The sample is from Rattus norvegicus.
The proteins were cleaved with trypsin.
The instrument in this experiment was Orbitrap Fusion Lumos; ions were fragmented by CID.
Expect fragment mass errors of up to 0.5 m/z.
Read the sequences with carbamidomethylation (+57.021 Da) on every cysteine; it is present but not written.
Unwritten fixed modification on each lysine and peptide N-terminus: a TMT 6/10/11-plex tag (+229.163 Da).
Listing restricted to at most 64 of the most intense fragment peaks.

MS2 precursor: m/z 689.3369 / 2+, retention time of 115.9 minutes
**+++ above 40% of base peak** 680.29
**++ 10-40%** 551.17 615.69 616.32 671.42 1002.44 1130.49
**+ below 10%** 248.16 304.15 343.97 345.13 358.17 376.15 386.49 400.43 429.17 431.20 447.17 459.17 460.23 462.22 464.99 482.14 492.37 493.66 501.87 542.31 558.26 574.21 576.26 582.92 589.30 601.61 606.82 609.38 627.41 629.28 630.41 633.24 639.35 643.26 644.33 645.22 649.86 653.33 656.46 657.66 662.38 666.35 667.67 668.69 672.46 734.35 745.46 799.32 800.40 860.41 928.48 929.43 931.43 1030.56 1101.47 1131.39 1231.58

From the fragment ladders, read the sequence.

The precursor has m/z 689.3369 and charge 2+, which gives a neutral mass of 1376.659 Da.

y fragments, read from the C-terminus, starting with one water and one proton (19.018):
y2 248.16: +229.14 = a gap that could be D + N, or Q + T
y3 376.15: +127.99 = Q
y4 447.17: +71.02 = A
y? 633.24: +186.07 = a gap that could be W, or A + D, or E + G, or S + V
From: last y ion; to: whole peptide (MH+); difference: 744.43 = a gap, left open

b series, read from the N-terminus, beginning at a proton (1.007):
b1 345.13: +344.12 = D with the terminal +229.16
b? 644.33: +299.20 = a gap that could be L/I + W
b? 745.46: +101.13 = T
b? 860.41: +114.95 = D
b? 931.43: +71.02 = A
b? 1002.44: +71.01 = A
b? 1130.49: +128.05 = Q
b? 1231.58: +101.09 = T
Subtract the last b ion from the whole peptide (MH+, less water): 128.08 = Q

From these steps alone: D(299.20 Da)TDAAQTQ.

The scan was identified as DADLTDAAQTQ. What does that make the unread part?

299.20 Da is ADL, whose residues add up to 299.148.
Whole peptide: calculated 1376.662 Da, measured 1376.659.

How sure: 0.99
Assignments:
| m/z | ion |
|---|---|
| 248.16 | y2 +TQ |
| 376.15 | y3 +Q |
| 447.17 | y4 +A |
| 633.24 | y6 +DA |
| 345.13 | b1 +D |
| 644.33 | b4 +ADL |
| 745.46 | b5 +T |
| 860.41 | b6 +D |
| 931.43 | b7 +A |
| 1002.44 | b8 +A |
| 1130.49 | b9 +Q |
| 1231.58 | b10 +T |
| 616.32 | a4 |
| 680.29 | precursor-H2O^2 |
| 1131.39 | b9+i |